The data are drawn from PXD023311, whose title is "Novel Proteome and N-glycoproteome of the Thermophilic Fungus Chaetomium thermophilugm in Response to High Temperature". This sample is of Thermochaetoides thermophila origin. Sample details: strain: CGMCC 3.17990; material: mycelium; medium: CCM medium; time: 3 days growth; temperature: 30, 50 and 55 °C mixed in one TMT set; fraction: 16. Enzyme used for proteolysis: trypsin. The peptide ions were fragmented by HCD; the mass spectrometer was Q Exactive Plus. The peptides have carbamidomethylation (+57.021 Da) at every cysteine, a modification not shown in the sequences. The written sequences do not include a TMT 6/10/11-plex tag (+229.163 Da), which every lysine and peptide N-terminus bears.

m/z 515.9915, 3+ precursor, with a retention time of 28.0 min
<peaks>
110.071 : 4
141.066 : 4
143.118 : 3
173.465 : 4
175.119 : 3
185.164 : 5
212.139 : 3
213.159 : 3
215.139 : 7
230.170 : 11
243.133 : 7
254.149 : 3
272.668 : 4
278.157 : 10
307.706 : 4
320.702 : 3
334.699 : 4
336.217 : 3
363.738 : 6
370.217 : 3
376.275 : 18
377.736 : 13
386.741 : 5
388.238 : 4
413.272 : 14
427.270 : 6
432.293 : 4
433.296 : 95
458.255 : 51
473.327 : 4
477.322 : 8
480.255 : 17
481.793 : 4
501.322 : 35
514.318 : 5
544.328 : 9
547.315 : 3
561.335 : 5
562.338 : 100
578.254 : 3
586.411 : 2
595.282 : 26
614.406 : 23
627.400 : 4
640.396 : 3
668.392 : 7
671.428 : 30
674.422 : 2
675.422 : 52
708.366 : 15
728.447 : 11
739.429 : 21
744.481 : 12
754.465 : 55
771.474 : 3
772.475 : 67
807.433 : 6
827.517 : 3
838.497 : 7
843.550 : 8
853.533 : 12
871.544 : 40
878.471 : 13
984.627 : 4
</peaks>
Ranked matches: {"TGLLGTVIEGK": "99%"}
Modified residues: only the fixed ones
Calculated mass: 1544.9543 Da
Precursor mass error: -1.1 ppm
Explained intensity: 66%
Bond coverage: 9 of 10
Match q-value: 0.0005
Protein's organism: Chaetomium thermophilum
Order not shown by the fragments: T1-G2
Assignments: y1+ (376.28) | y2+ (433.30) | y3+ (562.34) | y4+ (675.42) | b2+ (388.24) | b3+ (501.32) | b4+ (614.41) | b5+ (671.43) | b6+ (772.48) | b7+ (871.54) | b8+ (984.63) | y3-H2O+ (544.33) | y3-H2O++ (272.67) | y8-H2O++ (514.32) | b6-H2O+ (754.47) | b7-H2O+ (853.53) | a3+ (473.33) | a4+ (586.41) | a6+ (744.48) | a7+ (843.55) | internal VI-CO (185.16) | internal VI (213.16) | internal IE-CO (215.14) | internal IE (243.13) | cleaved tag (230.17)